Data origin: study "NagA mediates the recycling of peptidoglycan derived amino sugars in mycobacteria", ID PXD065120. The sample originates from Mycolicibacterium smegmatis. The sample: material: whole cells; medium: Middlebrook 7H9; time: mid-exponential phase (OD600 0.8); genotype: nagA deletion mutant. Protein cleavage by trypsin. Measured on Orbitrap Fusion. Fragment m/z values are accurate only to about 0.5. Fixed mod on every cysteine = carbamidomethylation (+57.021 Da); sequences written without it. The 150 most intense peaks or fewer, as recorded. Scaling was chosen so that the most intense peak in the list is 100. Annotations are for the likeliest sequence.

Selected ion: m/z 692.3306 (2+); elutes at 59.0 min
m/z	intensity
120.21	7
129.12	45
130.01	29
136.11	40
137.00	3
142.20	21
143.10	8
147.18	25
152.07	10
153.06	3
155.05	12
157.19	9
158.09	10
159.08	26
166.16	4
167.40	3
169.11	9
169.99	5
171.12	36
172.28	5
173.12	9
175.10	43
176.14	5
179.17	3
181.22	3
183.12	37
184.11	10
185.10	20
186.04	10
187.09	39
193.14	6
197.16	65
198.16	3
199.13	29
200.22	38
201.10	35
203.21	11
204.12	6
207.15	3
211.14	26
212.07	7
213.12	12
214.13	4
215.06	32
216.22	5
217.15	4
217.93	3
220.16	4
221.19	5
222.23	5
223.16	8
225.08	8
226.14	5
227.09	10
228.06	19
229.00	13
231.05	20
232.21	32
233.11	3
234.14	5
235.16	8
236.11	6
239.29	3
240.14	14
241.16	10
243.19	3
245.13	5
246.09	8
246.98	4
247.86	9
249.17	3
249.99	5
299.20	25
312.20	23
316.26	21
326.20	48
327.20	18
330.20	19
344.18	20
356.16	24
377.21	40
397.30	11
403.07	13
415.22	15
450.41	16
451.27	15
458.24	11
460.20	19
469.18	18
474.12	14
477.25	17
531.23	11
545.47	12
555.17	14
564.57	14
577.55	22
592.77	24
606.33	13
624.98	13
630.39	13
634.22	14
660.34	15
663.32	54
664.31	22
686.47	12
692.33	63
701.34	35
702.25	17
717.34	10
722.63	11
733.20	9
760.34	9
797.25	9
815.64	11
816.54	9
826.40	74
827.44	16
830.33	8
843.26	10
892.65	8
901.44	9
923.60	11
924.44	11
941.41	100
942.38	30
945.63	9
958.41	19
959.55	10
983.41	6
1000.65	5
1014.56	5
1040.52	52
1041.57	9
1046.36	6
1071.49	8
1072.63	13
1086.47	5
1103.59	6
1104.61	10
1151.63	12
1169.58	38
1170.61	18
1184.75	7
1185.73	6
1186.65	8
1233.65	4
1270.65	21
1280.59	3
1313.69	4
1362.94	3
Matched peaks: y1+ +R 175.10, y2+ +G 232.21, y5+ +SWT 606.33, y6+ +G 663.32, y7+ +Y 826.40, y8+ +D 941.41, y9+ +V 1040.52, y10+ +E 1169.58, y11+ +T 1270.65, b2+ +LT 215.06, b3+ +E 344.18, y1-NH3+ 158.09, b2-H2O+ 197.16, b3-H2O+ 326.20, b7-H2O+ 760.34, a2+ 187.09, a4+ 415.22, a3+ or y3-NH3+ 316.26, Imm-Y 136.11, Imm-W 159.08, y6+ 13C 664.31, y7+ 13C 827.44, y8+ 13C 942.38, y9+ 13C 1041.57, y10+ 13C 1170.61
Peptide call: LTEVDYGSWTGR, high, 99%
Mods: none | Formula: C61H90N16O21 | Calculated monoisotopic mass: 1382.6466 Da | Error: +0.0 ppm | Bonds covered: 9 of 11 | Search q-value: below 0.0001 | Taxon: Mycolicibacterium smegmatis